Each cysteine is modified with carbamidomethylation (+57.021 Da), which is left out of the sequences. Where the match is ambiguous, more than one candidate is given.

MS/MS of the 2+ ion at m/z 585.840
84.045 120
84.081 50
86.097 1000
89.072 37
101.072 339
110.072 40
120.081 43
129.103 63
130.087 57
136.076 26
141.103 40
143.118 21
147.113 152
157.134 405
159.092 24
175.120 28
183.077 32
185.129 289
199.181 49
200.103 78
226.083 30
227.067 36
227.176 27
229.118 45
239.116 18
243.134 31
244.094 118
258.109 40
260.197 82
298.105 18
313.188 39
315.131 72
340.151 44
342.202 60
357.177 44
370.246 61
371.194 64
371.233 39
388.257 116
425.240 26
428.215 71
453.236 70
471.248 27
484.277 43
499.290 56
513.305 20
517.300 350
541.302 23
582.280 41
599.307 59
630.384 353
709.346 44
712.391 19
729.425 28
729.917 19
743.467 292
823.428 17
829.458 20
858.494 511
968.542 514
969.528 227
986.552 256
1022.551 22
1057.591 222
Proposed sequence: LAQDLLEQIK, 0.99
Matched intensity: 89%
Backbone bonds with an ion: 9 of 9
Organism: Enterobacter cloacae
Measured neutral mass: 1169.665 Da
Order not fixed by the main ion series: none
Labelled peaks:
y1 147.113
y2 260.197
y3 388.257
y4 517.300
y5 630.384
y6 743.467
y7 858.494
y8 986.552
y9 1057.591
b2 185.129
b3 313.188
b4 428.215
b5 541.302
y1-H2O 129.103
y1-NH3 130.087
y3-H2O 370.246
y3-NH3 371.233
y4-H2O 499.290
y8-H2O 968.542
y8-NH3 969.528
a2 157.134
a5 513.305
int(LL-CO) 199.181
int(AQ) 200.103
int(LL) 227.176
int(DL) 229.118
int(LE) 243.134
int(QD) 244.094
int(EQ) 258.109
int(AQD) 315.131
int(DLL) 342.202
int(QDL) 357.177
int(LEQ) 371.194
int(DLLE) 471.248
int(LLEQ) 484.277
Imm-E-H2O 84.045
Imm-K-NH3 84.081
Imm-L/I 86.097
Imm-Q 101.072

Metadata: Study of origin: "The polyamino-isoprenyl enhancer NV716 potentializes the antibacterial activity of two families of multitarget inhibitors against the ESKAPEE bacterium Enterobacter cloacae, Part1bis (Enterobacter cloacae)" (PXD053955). Source organism: Enterobacter cloacae. Enzymatic digestion was performed using trypsin. The peptides were measured on Q Exactive Plus. Processing: isotope clusters collapsed and converted to charge 1; other peaks left as measured.